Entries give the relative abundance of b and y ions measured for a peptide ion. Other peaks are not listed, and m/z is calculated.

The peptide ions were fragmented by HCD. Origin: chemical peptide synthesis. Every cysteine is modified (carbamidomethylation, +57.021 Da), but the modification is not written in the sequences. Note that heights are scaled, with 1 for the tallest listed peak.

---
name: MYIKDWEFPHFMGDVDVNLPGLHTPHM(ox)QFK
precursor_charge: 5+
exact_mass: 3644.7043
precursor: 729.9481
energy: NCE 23
moz: [147.113, 294.181, 295.111, 408.195, 436.889, 474.583, 483.723, 512.598, 521.250, 545.621, 569.275, 606.303, 651.317, 654.830, 655.328, 671.295, 674.313, 704.318, 711.372, 768.393, 780.027, 803.387, 813.368, 817.927, 875.441, 899.392, 904.435, 948.926, 966.439, 1006.440, 1055.974, 1112.995, 1113.507, 1169.537]
height: [0.01, 0.01, 0.02, 0.01, 0.17, 0.01, 0.01, 0.01, 0.02, 0.02, 0.01, 0.04, 0.01, 1.00, 0.72, 0.04, 0.01, 0.01, 0.09, 0.18, 0.01, 0.03, 0.01, 0.03, 0.03, 0.08, 0.02, 0.04, 0.02, 0.25, 0.08, 0.13, 0.18, 0.02]
ion: ["y1", "y2", "b2", "b3", "y11 3+", "y12 3+", "b7 2+", "y13 3+", "y8 2+", "y14 3+", "y4", "y10 2+", "b5", "y11 2+", "y17 3+", "b16 3+", "b10 2+", "b17 3+", "y12 2+", "y13 2+", "b19 3+", "y6", "b12 2+", "y14 2+", "y15 2+", "b14 2+", "y7", "b15 2+", "b7", "b16 2+", "b17 2+", "b18 2+", "b8", "b19 2+"]

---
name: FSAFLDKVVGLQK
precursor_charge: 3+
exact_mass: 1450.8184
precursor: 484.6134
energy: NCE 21
moz: [147.113, 223.142, 235.108, 272.676, 275.171, 306.145, 322.211, 386.258, 388.255, 405.213, 443.771, 445.277, 453.213, 454.747, 500.314, 504.282, 532.792, 544.345, 566.297, 573.848, 609.366, 643.414, 652.882, 681.324, 771.509, 809.419, 886.536, 908.488, 999.620, 1064.578]
height: [0.02, 0.01, 0.21, 0.02, 0.01, 0.02, 0.01, 0.03, 0.01, 0.01, 0.03, 0.12, 0.01, 0.02, 0.10, 0.01, 0.01, 0.11, 0.01, 0.23, 1.00, 0.05, 0.90, 0.02, 0.01, 0.03, 0.01, 0.04, 0.01, 0.01]
ion: ["y1", "y4 2+", "b2", "y5 2+", "y2", "b3", "y6 2+", "y7 2+", "y3", "b7 2+", "y8 2+", "y4", "b4", "b8 2+", "y9 2+", "b9 2+", "b10 2+", "y5", "b5", "y10 2+", "y11 2+", "y6", "y12 2+", "b6", "y7", "b7", "y8", "b8", "y9", "b10"]

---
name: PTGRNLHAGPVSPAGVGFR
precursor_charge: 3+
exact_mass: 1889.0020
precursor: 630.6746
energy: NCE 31
moz: [175.119, 199.108, 320.182, 352.198, 379.209, 388.712, 395.714, 412.230, 424.230, 452.741, 493.775, 501.267, 522.285, 526.273, 535.299, 550.802, 557.804, 594.318, 606.336, 626.333, 639.357, 642.844, 678.363, 703.389, 706.873, 756.408, 776.416, 790.421, 846.458, 847.453, 858.452, 889.489, 896.982, 904.475, 986.542, 1043.563, 1100.596, 1114.600, 1187.628]
height: [0.09, 0.04, 0.01, 0.14, 0.06, 0.64, 0.05, 0.06, 0.44, 0.72, 0.14, 0.19, 0.04, 0.04, 0.15, 0.29, 0.01, 0.23, 0.13, 0.08, 0.17, 0.01, 0.02, 1.00, 0.04, 0.06, 0.36, 0.89, 0.12, 0.21, 0.02, 0.22, 0.17, 0.30, 0.37, 0.51, 0.01, 0.27, 0.02]
ion: ["y1", "b2", "b6 2+", "y7 2+", "y3", "b7 2+", "y8 2+", "b4", "b8 2+", "b9 2+", "y10 2+", "b10 2+", "y11 2+", "b5", "y5", "b11 2+", "y12 2+", "b12 2+", "y6", "y13 2+", "b6", "b13 2+", "b14 2+", "y7", "b15 2+", "b16 2+", "b7", "y8", "y17 2+", "b8", "b18 2+", "y9", "y18 2+", "b9", "y10", "y11", "b11", "y12", "b12"]

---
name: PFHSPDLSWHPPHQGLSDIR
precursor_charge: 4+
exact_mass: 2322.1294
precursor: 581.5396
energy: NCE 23
moz: [175.119, 245.128, 288.203, 341.153, 382.187, 394.717, 403.230, 419.555, 463.246, 469.219, 481.581, 490.262, 510.592, 512.577, 534.251, 548.286, 555.264, 560.299, 574.271, 602.780, 611.966, 618.980, 628.828, 647.990, 660.367, 679.318, 681.299, 693.677, 721.868, 742.699, 765.384, 768.363, 788.426, 794.383, 821.926, 832.392, 881.415, 927.966, 1067.495, 1119.591]
height: [0.02, 0.10, 1.00, 0.05, 0.10, 0.10, 0.02, 0.07, 0.01, 0.06, 0.02, 0.10, 0.02, 0.02, 0.02, 0.20, 0.21, 0.55, 0.08, 0.16, 0.04, 0.11, 0.13, 0.18, 0.19, 0.82, 0.13, 0.44, 0.08, 0.06, 0.12, 0.20, 0.05, 0.04, 0.02, 0.09, 0.05, 0.05, 0.04, 0.02]
ion: ["y1", "b2", "y2", "b6 2+", "b3", "y7 2+", "y3", "y11 3+", "y8 2+", "b4", "y12 3+", "y4", "y13 3+", "b13 3+", "b9 2+", "y14 3+", "b14 3+", "y10 2+", "b15 3+", "b10 2+", "b16 3+", "y16 3+", "y11 2+", "y17 3+", "y6", "b18 3+", "b6", "y18 3+", "y12 2+", "y19 3+", "y13 2+", "b13 2+", "y7", "b7", "y14 2+", "b14 2+", "b8", "y16 2+", "b9", "y10"]

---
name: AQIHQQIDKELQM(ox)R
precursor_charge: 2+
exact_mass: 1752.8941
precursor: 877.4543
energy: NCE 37
moz: [175.119, 200.103, 313.187, 450.246, 563.297, 578.305, 706.363, 721.364, 819.447, 820.435, 934.474, 935.461, 1048.546, 1176.604, 1304.663]
height: [0.22, 1.00, 0.17, 0.42, 0.07, 0.21, 0.24, 0.08, 0.07, 0.11, 0.15, 0.11, 0.07, 0.10, 0.10]
ion: ["y1", "b2", "b3", "b4", "y4", "b5", "b6", "y11 2+", "b7", "y6", "b8", "y7", "y8", "y9", "y10"]

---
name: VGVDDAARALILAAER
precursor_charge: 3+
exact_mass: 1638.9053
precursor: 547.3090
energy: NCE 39
moz: [157.097, 175.119, 256.166, 280.164, 304.162, 371.193, 375.199, 392.701, 428.220, 446.236, 486.219, 506.817, 541.304, 542.335, 559.320, 577.854, 628.294, 635.367, 672.404, 692.881, 733.404, 742.415, 770.926, 784.395, 785.488, 855.432, 856.525, 968.516, 1081.600, 1384.754]
height: [0.11, 0.17, 0.02, 0.01, 0.01, 0.01, 0.04, 0.01, 0.01, 0.11, 0.01, 0.01, 0.01, 0.04, 0.14, 0.37, 0.01, 0.33, 0.09, 0.49, 0.01, 0.21, 1.00, 0.01, 0.04, 0.02, 0.07, 0.03, 0.02, 0.01]
ion: ["b2", "y1", "b3", "y5 2+", "y2", "b4", "y3", "b8 2+", "b9 2+", "y4", "b5", "y9 2+", "b11 2+", "y10 2+", "y5", "y11 2+", "b7", "y12 2+", "y6", "y13 2+", "b15 2+", "y14 2+", "y15 2+", "b8", "y7", "b9", "y8", "b10", "b11", "y13"]

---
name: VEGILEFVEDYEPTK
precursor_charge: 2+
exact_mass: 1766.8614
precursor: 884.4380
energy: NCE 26
moz: [147.113, 229.118, 286.140, 345.213, 399.224, 474.256, 512.308, 637.319, 641.350, 752.346, 788.419, 881.389, 887.487, 980.457, 1127.526, 1256.568, 1369.652, 1539.758]
height: [0.19, 0.37, 0.69, 0.74, 0.62, 0.22, 0.25, 0.10, 0.24, 0.22, 0.19, 0.59, 0.31, 0.73, 0.93, 0.92, 1.00, 0.20]
ion: ["y1", "b2", "b3", "y3", "b4", "y4", "b5", "y5", "b6", "y6", "b7", "y7", "b8", "y8", "y9", "y10", "y11", "y13"]

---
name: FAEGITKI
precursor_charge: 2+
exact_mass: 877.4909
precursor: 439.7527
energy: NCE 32
moz: [132.102, 219.113, 237.668, 260.197, 348.155, 361.245, 374.205, 405.177, 474.329, 518.261, 531.350, 619.309, 660.393, 731.430]
height: [0.11, 1.00, 0.01, 0.76, 0.07, 0.72, 0.01, 0.09, 0.08, 0.02, 0.48, 0.01, 0.60, 0.57]
ion: ["y1", "b2", "y4 2+", "y2", "b3", "y3", "b7 2+", "b4", "y4", "b5", "y5", "b6", "y6", "y7"]

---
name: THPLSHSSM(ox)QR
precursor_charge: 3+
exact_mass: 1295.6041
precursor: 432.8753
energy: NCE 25
moz: [239.114, 381.172, 424.688, 481.230, 529.756, 537.245, 624.277, 848.368]
height: [0.59, 0.06, 0.09, 0.05, 1.00, 0.05, 0.07, 0.07]
ion: ["b2", "y6 2+", "y7 2+", "y8 2+", "y9 2+", "y4", "y5", "y7"]

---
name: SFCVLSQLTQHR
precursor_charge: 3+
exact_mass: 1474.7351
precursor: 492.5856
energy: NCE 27
moz: [175.119, 220.622, 235.108, 271.146, 312.178, 327.688, 391.717, 395.138, 435.233, 440.236, 491.775, 494.207, 541.309, 607.291, 621.325, 654.368, 694.859, 782.427, 822.381, 869.459, 982.543, 1081.611]
height: [0.05, 0.01, 0.18, 0.01, 0.07, 0.02, 0.03, 0.09, 0.18, 0.08, 0.32, 0.02, 0.42, 0.02, 1.00, 0.15, 0.03, 0.09, 0.01, 0.24, 0.17, 0.01]
ion: ["y1", "y3 2+", "b2", "y4 2+", "y2", "y5 2+", "y6 2+", "b3", "y7 2+", "y3", "y8 2+", "b4", "y9 2+", "b5", "y10 2+", "y5", "y11 2+", "y6", "b7", "y7", "y8", "y9"]

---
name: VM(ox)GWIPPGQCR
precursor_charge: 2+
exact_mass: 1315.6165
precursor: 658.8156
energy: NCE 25
moz: [175.119, 247.111, 304.133, 335.150, 357.671, 490.212, 520.230, 603.296, 609.281, 617.282, 700.349, 714.335, 827.419, 1013.499, 1070.520]
height: [0.01, 0.08, 0.04, 0.01, 0.04, 0.16, 0.01, 0.25, 0.01, 0.04, 0.01, 1.00, 0.15, 0.02, 0.17]
ion: ["y1", "b2", "b3", "y2", "y6 2+", "b4", "y4", "b5", "y10 2+", "y5", "b6", "y6", "y7", "y8", "y9"]

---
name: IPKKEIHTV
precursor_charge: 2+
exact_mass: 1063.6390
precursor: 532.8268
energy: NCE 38
moz: [110.071, 118.086, 211.144, 219.134, 356.193, 423.763, 427.758, 469.277, 476.285, 596.377, 598.320, 726.414, 846.520, 854.509, 951.562]
height: [0.13, 0.05, 0.14, 0.43, 0.36, 0.10, 0.22, 0.13, 1.00, 0.20, 0.15, 0.77, 0.08, 0.48, 0.34]
ion: ["imm H", "y1", "b2", "y2", "y3", "b7 2+", "y7 2+", "y4", "y8 2+", "b5", "y5", "y6", "b7", "y7", "y8"]

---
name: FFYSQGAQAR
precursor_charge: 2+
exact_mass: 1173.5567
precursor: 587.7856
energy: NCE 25
moz: [175.119, 246.156, 295.144, 315.670, 359.186, 374.215, 440.717, 445.252, 458.207, 502.273, 514.251, 545.239, 630.332, 673.298, 717.364, 730.320, 801.357, 880.427, 929.415, 1000.452, 1027.496]
height: [0.04, 0.06, 0.84, 0.04, 0.02, 0.08, 0.26, 0.07, 0.15, 0.53, 0.08, 0.05, 0.28, 0.03, 0.73, 0.01, 0.01, 1.00, 0.01, 0.01, 0.06]
ion: ["y1", "y2", "b2", "y6 2+", "y7 2+", "y3", "y8 2+", "y4", "b3", "y5", "y9 2+", "b4", "y6", "b5", "y7", "b6", "b7", "y8", "b8", "b9", "y9"]

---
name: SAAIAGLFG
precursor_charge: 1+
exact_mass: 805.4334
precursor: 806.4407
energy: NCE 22
moz: [223.108, 230.114, 336.192, 343.198, 393.213, 414.235, 464.250, 471.256, 577.334, 584.340, 648.372, 731.409]
height: [0.04, 0.04, 0.01, 0.09, 0.02, 0.22, 0.18, 0.44, 0.08, 1.00, 0.04, 0.57]
ion: ["y2", "b3", "y3", "b4", "y4", "b5", "y5", "b6", "y6", "b7", "y7", "b8"]